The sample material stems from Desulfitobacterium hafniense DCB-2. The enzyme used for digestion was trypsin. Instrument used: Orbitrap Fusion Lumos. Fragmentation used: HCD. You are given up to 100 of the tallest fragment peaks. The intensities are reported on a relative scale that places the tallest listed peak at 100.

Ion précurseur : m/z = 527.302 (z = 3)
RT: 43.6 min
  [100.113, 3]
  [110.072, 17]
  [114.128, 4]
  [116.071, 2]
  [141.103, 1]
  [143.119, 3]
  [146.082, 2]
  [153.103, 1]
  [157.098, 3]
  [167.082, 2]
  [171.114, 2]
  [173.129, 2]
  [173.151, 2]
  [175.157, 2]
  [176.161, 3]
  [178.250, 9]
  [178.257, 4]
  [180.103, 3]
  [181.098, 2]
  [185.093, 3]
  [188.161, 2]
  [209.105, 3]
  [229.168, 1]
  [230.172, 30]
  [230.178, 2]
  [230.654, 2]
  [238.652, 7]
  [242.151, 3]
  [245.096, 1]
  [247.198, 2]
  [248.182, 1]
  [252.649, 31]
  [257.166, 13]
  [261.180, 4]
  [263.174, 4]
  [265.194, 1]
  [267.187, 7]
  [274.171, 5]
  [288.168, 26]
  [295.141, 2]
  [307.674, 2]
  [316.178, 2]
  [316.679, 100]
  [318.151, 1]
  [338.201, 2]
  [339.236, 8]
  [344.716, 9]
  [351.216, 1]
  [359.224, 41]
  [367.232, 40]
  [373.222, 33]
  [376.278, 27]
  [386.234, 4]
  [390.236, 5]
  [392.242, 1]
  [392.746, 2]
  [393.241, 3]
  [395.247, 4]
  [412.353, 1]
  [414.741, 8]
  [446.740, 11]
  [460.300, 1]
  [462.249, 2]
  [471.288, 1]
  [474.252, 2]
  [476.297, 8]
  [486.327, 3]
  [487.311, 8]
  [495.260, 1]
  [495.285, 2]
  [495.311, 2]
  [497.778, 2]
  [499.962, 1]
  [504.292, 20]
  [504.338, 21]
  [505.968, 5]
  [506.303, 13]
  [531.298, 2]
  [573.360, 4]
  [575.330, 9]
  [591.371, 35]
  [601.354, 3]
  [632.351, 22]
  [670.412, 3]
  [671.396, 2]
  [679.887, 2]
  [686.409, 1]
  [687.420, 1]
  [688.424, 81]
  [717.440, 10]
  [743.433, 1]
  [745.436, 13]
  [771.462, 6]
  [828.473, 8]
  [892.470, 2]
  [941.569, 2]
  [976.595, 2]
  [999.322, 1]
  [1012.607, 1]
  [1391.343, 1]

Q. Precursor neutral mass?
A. The m/z less the proton mass (1.00728), all multiplied by 3, is 1578.884 Da.

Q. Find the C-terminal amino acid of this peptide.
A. Lysine, i.e. K.

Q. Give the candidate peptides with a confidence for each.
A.
1. [+229.1629]-HHAGLM[+15.9949]PSQK[+229.1629], 0.99

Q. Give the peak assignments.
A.
imm. H: 110.072
int GL-28: 143.119
int PS-28: 157.098
int PS-18: 167.082
int GL: 171.114
int PS: 185.093
int HA: 209.105
cleaved tag: 230.172
int AGL: 242.151
int M[+15.9949]P: 245.096
b2^2: 252.649
b3^2: 288.168
b4-18^2: 307.674
b4^2: 316.679
int GLM[+15.9949]: 318.151
a1: 339.236
y4^2: 344.716
b1: 367.232
b5^2: 373.222
y1: 376.278
b6^2: 446.740
a2: 476.297
y2-18: 486.327
y2-17: 487.311
b2: 504.292
y2: 504.338
precursor-64^3: 505.968
y3-18: 573.360
b3: 575.330
y3: 591.371
b4: 632.351
y4-18: 670.412
y4-17: 671.396
y4: 688.424
a5: 717.440
b5: 745.436
y5-64: 771.462
b6-64: 828.473
b6: 892.470
y7-64: 941.569
y8-64: 1012.607

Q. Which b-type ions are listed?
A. b1, b2, b3, b4, b5 and b6.

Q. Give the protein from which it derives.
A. DEAD/DEAH box helicase domain protein (Dhaf_3073, B8G035), residues 320 to 329.

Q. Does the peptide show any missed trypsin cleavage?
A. The peptide contains none.